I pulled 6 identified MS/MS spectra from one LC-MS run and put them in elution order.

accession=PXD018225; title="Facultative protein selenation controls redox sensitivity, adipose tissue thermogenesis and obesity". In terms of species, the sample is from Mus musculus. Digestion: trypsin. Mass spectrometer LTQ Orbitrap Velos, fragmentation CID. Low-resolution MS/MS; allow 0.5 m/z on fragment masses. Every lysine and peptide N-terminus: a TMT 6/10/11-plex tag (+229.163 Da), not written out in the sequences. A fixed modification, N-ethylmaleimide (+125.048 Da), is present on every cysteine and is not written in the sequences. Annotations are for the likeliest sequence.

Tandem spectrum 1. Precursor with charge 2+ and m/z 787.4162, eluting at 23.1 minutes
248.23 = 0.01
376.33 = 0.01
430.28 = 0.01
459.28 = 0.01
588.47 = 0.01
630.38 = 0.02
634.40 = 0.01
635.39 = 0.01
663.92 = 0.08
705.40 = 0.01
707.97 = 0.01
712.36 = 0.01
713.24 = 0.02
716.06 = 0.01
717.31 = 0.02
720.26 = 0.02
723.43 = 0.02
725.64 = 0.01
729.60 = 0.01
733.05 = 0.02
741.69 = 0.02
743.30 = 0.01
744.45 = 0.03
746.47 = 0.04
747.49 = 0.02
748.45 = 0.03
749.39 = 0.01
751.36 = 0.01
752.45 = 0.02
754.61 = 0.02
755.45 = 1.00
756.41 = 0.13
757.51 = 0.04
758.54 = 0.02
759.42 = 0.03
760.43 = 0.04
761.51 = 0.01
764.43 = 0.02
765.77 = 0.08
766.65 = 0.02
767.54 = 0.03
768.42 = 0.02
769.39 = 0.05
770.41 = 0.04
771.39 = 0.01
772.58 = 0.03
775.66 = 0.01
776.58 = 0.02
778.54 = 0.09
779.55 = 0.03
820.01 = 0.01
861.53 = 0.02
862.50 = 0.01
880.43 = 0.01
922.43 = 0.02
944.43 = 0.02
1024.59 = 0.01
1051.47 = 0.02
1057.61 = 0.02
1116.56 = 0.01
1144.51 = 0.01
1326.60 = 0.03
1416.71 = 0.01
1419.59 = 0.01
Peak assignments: y6 (1057.61) | b6 (922.43) | b7 (1051.47) | precursor-H2O++ (778.54)
Candidate: AESIYEEM(ox)K, probability 0.90

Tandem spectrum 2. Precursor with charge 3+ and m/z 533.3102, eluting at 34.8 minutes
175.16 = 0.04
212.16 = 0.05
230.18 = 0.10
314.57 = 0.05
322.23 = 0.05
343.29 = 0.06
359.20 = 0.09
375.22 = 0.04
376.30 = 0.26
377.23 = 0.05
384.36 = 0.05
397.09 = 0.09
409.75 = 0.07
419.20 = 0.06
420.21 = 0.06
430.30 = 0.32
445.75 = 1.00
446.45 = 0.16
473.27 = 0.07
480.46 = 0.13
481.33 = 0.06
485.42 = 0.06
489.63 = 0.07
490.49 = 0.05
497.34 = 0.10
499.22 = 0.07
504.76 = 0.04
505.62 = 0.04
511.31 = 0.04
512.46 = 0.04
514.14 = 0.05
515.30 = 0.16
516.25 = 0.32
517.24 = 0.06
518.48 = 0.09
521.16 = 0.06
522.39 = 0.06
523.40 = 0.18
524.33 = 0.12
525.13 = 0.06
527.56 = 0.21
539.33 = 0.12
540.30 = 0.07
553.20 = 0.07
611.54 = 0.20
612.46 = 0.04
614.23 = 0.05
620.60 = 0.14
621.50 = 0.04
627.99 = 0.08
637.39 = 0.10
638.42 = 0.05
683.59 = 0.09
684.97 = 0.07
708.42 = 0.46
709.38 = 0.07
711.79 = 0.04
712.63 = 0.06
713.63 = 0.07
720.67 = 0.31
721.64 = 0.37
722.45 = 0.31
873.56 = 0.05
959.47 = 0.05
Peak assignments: y1 (376.30) | y2 (523.40) | y3 (637.39) | y4 (708.42) | b1 (343.29) | b5++ (445.75) | y1-NH3 (359.20) | precursor-H2O+++ (527.56) | y1 isotope (377.23) | y3 isotope (638.42) | y4 isotope (709.38)
Candidate: IREFDANFK, probability 0.99

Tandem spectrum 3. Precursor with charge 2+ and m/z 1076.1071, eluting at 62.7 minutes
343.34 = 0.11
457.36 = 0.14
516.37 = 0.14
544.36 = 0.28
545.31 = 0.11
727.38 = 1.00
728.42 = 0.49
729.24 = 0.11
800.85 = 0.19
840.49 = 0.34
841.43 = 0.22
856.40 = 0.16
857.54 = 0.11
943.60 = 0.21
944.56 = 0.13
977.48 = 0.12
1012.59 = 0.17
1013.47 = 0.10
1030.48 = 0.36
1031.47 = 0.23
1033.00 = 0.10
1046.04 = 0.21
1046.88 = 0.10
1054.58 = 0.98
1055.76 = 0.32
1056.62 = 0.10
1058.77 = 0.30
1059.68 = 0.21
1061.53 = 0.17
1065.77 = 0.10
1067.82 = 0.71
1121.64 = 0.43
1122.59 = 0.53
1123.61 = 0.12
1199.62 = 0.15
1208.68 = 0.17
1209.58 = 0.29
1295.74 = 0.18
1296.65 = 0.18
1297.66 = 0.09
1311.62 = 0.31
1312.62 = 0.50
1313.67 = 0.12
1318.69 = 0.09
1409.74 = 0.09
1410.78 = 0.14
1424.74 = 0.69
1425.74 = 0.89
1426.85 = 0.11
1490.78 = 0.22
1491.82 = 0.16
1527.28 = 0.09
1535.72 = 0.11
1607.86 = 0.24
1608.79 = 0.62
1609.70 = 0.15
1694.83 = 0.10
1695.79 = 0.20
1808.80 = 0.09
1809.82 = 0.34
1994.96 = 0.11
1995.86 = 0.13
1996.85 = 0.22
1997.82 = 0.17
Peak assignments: y7 (727.38) | y8 (840.49) | y11 (1121.64) | y12 (1208.68) | y13 (1295.74) | y14 (1409.74) | y16 (1607.86) | y17 (1694.83) | y18 (1808.80) | b1 (343.34) | b2 (457.36) | b3 (544.36) | b6 (856.40) | b7 (943.60) | b8 (1030.48) | b11 (1311.62) | b12 (1424.74) | b14 (1608.79) | b8-H2O (1012.59) | a3 (516.37) | b3 isotope (545.31) | y7 isotope (728.42) | y8 isotope (841.43) | b7 isotope (944.56) | b8 isotope (1031.47) | y13 isotope (1296.65) | b14 isotope (1609.70)
Candidate: LNSPTNSSPALLPSAVTPR, probability 0.99

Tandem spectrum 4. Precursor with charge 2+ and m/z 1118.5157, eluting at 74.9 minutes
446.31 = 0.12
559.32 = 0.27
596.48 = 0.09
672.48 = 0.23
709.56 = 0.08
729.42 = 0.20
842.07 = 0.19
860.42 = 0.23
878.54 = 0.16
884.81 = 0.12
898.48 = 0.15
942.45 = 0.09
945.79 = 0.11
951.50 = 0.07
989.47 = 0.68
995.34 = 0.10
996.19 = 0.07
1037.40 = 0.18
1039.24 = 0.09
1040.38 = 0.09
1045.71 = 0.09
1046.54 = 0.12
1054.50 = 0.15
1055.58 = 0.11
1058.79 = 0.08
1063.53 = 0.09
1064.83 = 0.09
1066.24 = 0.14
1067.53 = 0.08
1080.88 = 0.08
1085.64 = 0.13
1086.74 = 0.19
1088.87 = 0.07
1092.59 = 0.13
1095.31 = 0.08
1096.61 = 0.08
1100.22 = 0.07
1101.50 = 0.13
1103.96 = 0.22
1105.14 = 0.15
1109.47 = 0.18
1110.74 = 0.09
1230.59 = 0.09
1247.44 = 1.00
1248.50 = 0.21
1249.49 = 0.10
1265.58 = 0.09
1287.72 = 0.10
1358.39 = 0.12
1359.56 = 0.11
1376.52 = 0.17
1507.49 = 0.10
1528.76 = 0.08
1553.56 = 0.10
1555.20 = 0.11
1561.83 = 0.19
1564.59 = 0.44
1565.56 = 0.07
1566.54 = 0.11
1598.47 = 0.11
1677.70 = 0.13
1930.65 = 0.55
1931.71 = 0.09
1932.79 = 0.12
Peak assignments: y8 (1063.53) | y10 (1247.44) | y11 (1376.52) | y12 (1507.49) | y13 (1564.59) | y14 (1677.70) | b2 (446.31) | b3 (559.32) | b4 (672.48) | b5 (729.42) | b6 (860.42) | b7 (989.47) | b10 (1230.59) | y16-H2O++ (951.50) | precursor-H2O++ (1109.47) | y10 isotope (1248.50) | y13 isotope (1565.56)
Candidate: SELLGMEPSGECEVDMR, probability 0.99

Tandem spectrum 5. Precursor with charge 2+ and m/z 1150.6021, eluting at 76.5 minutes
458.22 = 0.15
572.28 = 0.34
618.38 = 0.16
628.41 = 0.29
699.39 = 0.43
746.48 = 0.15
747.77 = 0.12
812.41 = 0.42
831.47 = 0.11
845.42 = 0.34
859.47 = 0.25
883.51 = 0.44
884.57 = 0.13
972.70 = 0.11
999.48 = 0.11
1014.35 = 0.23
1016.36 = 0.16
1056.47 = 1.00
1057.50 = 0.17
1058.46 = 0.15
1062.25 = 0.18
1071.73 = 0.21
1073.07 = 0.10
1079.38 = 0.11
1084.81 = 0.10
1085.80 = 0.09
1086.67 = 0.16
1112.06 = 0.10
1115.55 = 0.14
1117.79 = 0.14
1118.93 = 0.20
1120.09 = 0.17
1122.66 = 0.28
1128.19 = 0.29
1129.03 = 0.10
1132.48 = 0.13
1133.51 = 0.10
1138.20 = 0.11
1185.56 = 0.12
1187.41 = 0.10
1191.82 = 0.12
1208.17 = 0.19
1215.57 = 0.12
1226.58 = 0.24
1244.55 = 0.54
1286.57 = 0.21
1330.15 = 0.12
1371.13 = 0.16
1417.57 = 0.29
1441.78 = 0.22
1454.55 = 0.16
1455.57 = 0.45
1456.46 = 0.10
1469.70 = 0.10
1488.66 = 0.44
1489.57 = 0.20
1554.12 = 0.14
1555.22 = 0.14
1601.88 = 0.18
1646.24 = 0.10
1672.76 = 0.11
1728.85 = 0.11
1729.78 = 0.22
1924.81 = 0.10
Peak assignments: y7 (859.47) | y8 (972.70) | b1 (458.22) | b5 (746.48) | b11 (1215.57) | b13 (1441.78) | y16-H2O++ (812.41) | a9 (1016.36)
Candidate: CSGGSAGGLGNLISQEQLVR, probability 0.90

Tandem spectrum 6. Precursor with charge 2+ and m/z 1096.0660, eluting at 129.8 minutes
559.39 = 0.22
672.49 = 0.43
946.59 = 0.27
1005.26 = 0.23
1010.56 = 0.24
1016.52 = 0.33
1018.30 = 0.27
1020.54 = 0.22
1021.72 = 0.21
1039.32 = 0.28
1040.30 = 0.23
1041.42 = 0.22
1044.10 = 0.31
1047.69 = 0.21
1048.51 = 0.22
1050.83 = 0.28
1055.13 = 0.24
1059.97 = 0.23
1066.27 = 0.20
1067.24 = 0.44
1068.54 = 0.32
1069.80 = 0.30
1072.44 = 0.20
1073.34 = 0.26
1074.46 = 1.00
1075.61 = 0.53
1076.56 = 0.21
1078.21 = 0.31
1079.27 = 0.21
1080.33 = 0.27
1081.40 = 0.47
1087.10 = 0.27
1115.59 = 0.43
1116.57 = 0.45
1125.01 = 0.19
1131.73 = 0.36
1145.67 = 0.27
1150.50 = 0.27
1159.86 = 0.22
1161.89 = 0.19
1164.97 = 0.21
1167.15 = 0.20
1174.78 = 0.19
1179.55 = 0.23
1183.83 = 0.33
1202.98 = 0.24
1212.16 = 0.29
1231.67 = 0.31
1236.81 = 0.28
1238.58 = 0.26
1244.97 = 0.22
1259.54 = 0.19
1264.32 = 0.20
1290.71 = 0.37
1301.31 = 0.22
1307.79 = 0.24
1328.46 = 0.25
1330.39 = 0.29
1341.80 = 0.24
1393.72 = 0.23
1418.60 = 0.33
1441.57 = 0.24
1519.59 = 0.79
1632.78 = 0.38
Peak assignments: y9 (1290.71) | y10 (1418.60) | y11 (1519.59) | y12 (1632.78) | b3 (559.39) | b4 (672.49) | b10 (1441.57) | precursor-H2O++ (1087.10)
Candidate: DTLITQCAQILACYR, probability 0.90